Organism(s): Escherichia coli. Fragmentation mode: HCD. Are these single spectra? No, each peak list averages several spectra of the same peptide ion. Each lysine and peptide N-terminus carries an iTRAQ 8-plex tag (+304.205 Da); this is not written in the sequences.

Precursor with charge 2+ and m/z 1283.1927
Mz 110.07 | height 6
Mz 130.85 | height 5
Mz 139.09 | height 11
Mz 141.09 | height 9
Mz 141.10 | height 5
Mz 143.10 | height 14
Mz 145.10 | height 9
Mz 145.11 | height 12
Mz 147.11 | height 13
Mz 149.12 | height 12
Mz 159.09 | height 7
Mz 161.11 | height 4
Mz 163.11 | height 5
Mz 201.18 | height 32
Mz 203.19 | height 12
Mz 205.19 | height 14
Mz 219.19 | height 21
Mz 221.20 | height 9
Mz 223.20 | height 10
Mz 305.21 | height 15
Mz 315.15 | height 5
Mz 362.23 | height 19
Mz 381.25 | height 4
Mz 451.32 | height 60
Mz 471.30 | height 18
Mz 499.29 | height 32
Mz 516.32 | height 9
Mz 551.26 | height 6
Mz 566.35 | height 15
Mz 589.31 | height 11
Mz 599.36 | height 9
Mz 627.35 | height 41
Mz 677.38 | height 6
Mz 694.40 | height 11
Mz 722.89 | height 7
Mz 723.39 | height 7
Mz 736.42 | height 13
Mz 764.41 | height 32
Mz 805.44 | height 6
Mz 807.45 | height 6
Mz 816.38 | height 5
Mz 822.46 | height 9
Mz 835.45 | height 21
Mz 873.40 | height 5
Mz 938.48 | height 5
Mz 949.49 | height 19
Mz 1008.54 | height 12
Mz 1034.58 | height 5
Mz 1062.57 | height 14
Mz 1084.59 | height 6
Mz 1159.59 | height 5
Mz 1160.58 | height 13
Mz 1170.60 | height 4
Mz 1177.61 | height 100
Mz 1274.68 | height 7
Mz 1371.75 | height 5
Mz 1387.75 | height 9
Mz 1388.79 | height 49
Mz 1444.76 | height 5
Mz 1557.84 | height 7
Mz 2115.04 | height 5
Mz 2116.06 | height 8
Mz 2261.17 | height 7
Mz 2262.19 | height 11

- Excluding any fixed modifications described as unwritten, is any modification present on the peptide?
  No, nothing to report.

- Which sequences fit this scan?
  GHQHANLDPLGLWQQDK
Probability correct: 99%
Alternatives: nothing close

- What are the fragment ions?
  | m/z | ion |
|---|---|
| 110.07 | imm H |
| 159.09 | imm W |
| 305.21 | cleaved tag |
| 315.15 | internal WQ |
| 362.23 | b1 |
| 381.25 | internal PLGL |
| 451.32 | y1 |
| 471.30 | a2 |
| 499.29 | b2 |
| 566.35 | y2 |
| 589.31 | b8^2 |
| 599.36 | a3 |
| 627.35 | b3 |
| 677.38 | y3-17 |
| 694.40 | y3 |
| 722.89 | b11^2 |
| 723.39 | b11^2 iso1 |
| 736.42 | a4 |
| 764.41 | b4 |
| 805.44 | y4-17 |
| 807.45 | a5 |
| 822.46 | y4 |
| 835.45 | b5 |
| 949.49 | b6 |
| 1008.54 | y5 |
| 1034.58 | a7 |
| 1062.57 | b7 |
| 1159.59 | b8-18 |
| 1160.58 | b8-17 |
| 1177.61 | b8 |
| 1371.75 | y9-17 |
| 1387.75 | b10 |
| 1388.79 | y9 |
| 1444.76 | b11 |
| 1557.84 | b12 |
| 2115.04 | b16 |
| 2116.06 | b16 iso1 |

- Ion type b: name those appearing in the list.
  b1, b2, b3, b4, b5, b6, b7, b8, b10, b11, b12 and b16.

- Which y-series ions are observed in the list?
  y1, y2, y3, y4, y5 and y9.